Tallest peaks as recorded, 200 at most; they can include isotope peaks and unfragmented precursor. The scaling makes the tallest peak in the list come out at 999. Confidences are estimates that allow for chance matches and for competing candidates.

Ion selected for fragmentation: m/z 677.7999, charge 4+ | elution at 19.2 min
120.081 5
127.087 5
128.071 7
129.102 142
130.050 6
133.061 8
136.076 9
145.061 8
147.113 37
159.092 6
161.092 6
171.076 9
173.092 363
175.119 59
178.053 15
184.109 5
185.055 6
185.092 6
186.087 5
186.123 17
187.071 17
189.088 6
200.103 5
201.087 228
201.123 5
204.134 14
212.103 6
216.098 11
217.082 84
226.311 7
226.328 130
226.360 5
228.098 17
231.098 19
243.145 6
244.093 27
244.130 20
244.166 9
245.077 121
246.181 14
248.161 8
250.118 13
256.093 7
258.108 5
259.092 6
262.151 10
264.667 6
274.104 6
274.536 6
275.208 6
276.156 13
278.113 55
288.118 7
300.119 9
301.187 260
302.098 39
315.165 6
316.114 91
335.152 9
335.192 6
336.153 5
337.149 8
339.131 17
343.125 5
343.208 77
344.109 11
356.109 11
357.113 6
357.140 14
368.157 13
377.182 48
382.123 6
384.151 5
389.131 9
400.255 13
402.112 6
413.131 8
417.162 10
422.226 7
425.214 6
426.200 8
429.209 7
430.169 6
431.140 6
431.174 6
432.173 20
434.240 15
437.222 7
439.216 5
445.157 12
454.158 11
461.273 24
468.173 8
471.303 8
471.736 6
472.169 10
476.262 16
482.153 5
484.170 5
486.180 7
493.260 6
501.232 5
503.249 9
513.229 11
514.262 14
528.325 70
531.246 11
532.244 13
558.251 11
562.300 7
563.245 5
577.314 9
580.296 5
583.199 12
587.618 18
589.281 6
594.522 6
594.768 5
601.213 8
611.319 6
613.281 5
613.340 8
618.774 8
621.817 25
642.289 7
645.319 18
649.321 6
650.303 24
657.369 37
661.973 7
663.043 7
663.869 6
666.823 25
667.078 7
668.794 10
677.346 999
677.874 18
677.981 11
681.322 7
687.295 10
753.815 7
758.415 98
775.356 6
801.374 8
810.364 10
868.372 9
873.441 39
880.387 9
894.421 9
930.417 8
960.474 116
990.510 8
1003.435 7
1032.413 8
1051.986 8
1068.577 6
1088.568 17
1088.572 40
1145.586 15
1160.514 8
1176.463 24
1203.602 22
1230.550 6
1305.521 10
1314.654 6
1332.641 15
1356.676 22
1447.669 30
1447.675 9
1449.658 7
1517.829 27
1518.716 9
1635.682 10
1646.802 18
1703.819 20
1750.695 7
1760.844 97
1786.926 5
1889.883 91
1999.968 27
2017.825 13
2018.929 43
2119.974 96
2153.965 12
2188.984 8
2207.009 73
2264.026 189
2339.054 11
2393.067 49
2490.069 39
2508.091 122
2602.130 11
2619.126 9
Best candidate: AEDEGSTEEGGKADEDKSDTEGKPAR
How sure: 0.99
Molecular formula: C106H170N32O51 | Monoisotopic mass: 2707.1693 Da | Mass error: +0.5 ppm | Source protein: Transcription elongation factor A like 5 (Tceal5, M0RDJ7) | Residues: 53-78 | Protein's organism: Rattus norvegicus | Measured neutral mass: 2707.170 Da
Fragment ions: internal GS at 145.061 | internal ST-CO at 161.092 | internal ST-H2O at 171.076 | a(2) at 173.092 | y(1) at 175.119 | internal GK at 186.123 | internal EG at 187.071 | internal ST at 189.088 | b(2) at 201.087 | internal DT at 217.082 | internal TE at 231.098 | internal GGK at 243.145 | internal EGG at 244.093 | internal DK at 244.130 | internal ED at 245.077 | internal EGS-H2O at 256.093 | internal EE at 259.092 | y(5)++ at 264.667 | internal EGS at 274.104 | a(3) at 288.118 | internal DEG at 302.098 | internal KAD at 315.165 | b(3) at 316.114 | y(3) at 343.208 | internal DEGS at 389.131 | a(4) at 417.162 | internal EDEG at 431.140 | y(8)++ at 437.222 | b(4) at 445.157 | y(4) at 471.303 | y(9)-H2O++ at 471.736 | b(5)-H2O at 484.170 | y(5) at 528.325 | y(17)+++ at 587.618 | y(6) at 657.369 | y(12)++ at 666.823 | y(7) at 758.415 | y(8) at 873.441 | y(9) at 960.474 | y(20)-NH3++ at 1051.986 | y(10) at 1088.568 | y(11) at 1203.602 | y(12) at 1332.641 | y(13) at 1447.669 | y(14) at 1518.716 | y(15) at 1646.802 | y(16) at 1703.819 | y(17) at 1760.844 | y(18) at 1889.883 | y(19) at 2018.929 | y(20) at 2119.974 | y(21)-H2O at 2188.984 | y(21) at 2207.009 | y(22) at 2264.026 | y(23) at 2393.067 | y(24)-H2O at 2490.069 | y(24) at 2508.091 | y(25)-H2O at 2619.126

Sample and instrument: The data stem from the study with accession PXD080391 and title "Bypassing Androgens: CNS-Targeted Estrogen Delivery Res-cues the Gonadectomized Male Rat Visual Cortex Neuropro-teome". The sample under study is from Rattus norvegicus. Sample details: strain: Brown Norway; material: visual cortex; treatment: orchiectomy. Peptides were produced with trypsin as the protease. The data come from Orbitrap Exploris 480.